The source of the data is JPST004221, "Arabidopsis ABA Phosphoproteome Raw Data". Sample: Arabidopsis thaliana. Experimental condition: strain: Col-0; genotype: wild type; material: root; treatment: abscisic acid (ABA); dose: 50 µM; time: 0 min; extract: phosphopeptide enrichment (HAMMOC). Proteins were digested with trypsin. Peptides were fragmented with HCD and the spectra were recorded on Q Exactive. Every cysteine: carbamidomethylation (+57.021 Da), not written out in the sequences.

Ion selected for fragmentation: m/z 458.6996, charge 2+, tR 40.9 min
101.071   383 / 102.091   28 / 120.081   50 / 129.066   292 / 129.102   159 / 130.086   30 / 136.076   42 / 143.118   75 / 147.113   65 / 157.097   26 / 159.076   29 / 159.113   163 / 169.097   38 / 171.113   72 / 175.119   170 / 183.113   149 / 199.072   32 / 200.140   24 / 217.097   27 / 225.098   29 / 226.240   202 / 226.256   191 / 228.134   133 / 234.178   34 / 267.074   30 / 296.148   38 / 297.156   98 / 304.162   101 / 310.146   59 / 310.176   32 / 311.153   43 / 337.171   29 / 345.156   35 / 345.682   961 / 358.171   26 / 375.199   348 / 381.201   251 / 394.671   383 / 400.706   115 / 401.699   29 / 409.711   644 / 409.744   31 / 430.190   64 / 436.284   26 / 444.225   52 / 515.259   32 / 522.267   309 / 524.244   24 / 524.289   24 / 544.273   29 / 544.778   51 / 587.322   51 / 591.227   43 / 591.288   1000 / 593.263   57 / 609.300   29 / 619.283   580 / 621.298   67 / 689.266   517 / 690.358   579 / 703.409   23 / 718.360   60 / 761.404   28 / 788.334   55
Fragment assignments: 175.119 (y1 +R), 304.162 (y2 +E), 375.199 (y3 +A), 522.267 (y4 +F), 689.266 (y5 +S[+79.9663]), 788.334 (y6 +V), 394.671 (y6 2+), 430.190 (y7 2+ +A), 129.066 (b2 +GA), 228.134 (b3 +V), 358.171 (y3-NH3), 591.288 (y5-H3PO4), 296.148 (y5-H3PO4 2+), 690.358 (y6-H3PO4), 345.682 (y6-H3PO4 2+), 381.201 (y7-H3PO4 2+), 297.156 (b4-H3PO4), 444.225 (b5-H3PO4), 515.259 (b6-H3PO4), 101.071 (a2), 200.140 (a3), 409.711 (precursor-H3PO4 2+), 143.118 (int AV-CO), 171.113 (int AV), 267.074 (int VS[+79.9663]), 120.081 (imm(F))
Top hit: GAVS[+79.9663]FAER
Conf.: very strong, 99%
Modifications: phosphorylation on S4 | Share of listed intensity explained: 71% | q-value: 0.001